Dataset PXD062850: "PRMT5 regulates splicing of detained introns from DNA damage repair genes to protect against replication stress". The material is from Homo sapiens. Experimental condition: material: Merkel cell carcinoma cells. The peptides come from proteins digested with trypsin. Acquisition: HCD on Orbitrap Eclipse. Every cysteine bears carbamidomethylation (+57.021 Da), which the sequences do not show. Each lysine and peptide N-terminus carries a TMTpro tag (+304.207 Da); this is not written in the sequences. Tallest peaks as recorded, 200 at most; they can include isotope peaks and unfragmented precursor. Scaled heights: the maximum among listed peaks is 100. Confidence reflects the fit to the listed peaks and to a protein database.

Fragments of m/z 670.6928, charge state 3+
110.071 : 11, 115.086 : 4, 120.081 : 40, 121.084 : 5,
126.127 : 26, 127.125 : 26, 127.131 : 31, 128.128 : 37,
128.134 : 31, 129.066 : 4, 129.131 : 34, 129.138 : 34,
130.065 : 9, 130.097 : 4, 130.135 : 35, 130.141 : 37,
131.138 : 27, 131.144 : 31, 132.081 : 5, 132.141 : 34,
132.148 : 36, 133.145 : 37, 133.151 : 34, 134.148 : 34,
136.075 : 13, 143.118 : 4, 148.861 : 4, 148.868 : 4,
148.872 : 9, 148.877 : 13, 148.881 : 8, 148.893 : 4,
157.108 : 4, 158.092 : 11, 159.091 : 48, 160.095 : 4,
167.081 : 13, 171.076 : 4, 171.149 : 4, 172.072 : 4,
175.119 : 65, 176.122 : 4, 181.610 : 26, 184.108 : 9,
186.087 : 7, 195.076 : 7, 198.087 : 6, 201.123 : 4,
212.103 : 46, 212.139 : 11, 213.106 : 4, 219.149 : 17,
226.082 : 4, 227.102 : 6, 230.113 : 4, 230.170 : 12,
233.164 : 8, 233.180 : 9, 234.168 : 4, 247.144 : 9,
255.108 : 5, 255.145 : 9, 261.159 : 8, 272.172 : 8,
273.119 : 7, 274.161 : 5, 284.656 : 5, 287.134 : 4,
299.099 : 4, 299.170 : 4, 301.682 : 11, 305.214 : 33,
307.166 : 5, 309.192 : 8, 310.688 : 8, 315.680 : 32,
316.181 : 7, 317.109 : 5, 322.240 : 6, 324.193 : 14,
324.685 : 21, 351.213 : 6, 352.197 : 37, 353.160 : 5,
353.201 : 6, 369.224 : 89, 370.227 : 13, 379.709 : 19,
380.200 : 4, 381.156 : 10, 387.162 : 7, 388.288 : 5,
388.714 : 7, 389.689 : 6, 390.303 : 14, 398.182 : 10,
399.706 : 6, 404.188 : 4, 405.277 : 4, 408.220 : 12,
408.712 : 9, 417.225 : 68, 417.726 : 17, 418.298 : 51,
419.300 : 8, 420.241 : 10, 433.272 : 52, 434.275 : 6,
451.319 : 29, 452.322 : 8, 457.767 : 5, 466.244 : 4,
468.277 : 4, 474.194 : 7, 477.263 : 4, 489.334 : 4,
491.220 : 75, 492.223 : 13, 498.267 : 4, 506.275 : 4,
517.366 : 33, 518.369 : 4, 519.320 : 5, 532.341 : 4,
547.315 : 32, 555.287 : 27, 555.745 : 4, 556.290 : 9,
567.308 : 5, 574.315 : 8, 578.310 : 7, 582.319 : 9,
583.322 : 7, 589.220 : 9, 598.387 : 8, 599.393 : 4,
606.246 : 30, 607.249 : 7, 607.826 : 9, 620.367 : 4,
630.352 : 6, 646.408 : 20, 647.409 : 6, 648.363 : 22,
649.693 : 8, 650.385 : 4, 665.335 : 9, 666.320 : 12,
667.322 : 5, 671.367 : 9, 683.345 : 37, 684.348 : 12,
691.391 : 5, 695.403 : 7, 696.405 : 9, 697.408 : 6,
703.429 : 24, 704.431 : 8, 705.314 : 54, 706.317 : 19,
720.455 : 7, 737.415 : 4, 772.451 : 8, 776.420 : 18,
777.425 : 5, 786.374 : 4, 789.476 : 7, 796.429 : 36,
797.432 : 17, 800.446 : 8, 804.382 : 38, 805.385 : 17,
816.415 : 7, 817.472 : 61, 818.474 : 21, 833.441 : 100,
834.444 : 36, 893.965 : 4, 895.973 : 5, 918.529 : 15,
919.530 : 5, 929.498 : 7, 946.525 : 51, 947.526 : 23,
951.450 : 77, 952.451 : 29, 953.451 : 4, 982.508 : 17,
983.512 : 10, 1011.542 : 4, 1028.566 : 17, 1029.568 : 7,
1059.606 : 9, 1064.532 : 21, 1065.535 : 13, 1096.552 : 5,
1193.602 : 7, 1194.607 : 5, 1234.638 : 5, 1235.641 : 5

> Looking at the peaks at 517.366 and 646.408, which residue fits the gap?
The gap amounts to 129.042; the matching residue is glutamate (E) at residue mass 129.043.

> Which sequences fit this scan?
LVEGNPNWLQGEPPR
Match confidence: probable, 90%

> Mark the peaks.
175.119 -> y1, 272.172 -> y2, 369.224 -> y3, 498.267 -> y4, 555.287 -> y5, 683.345 -> y6, 796.429 -> y7, 982.508 -> y8, 1096.552 -> y9, 1193.602 -> y10, 418.298 -> b1, 517.366 -> b2, 646.408 -> b3, 703.429 -> b4, 817.472 -> b5, 1028.566 -> b7, 157.108 -> y1-H2O, 158.092 -> y1-NH3, 255.145 -> y2-NH3, 351.213 -> y3-H2O, 352.197 -> y3-NH3, 665.335 -> y6-H2O, 666.320 -> y6-NH3, 800.446 -> b5-NH3, 1011.542 -> b7-NH3, 390.303 -> a1, 789.476 -> a5, 299.170 -> LQG internal, 398.182 -> PNW internal, 159.091 -> imm(W), 305.214 -> whole tag, 126.127 -> reporter ion, 127.125 -> reporter ion, 127.131 -> reporter ion, 128.128 -> reporter ion, 128.134 -> reporter ion, 129.131 -> reporter ion, 129.138 -> reporter ion, 130.135 -> reporter ion, 130.141 -> reporter ion, 131.138 -> reporter ion, 131.144 -> reporter ion, 132.141 -> reporter ion, 132.148 -> reporter ion, 133.145 -> reporter ion, 133.151 -> reporter ion, 134.148 -> reporter ion, 160.095 -> imm(W) isotope, 176.122 -> y1 isotope, 353.201 -> y3-NH3 isotope, 370.227 -> y3 isotope, 419.300 -> b1 isotope, 518.369 -> b2 isotope, 556.290 -> y5 isotope, 647.409 -> b3 isotope, 667.322 -> y6-NH3 isotope, 684.348 -> y6 isotope, 704.431 -> b4 isotope, 797.432 -> y7 isotope, 818.474 -> b5 isotope, 983.512 -> y8 isotope, 1029.568 -> b7 isotope, 1194.607 -> y10 isotope

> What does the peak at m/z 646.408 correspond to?
m/z 646.408 corresponds to b3, i.e. the first 3 residues (LVE), charge 1+.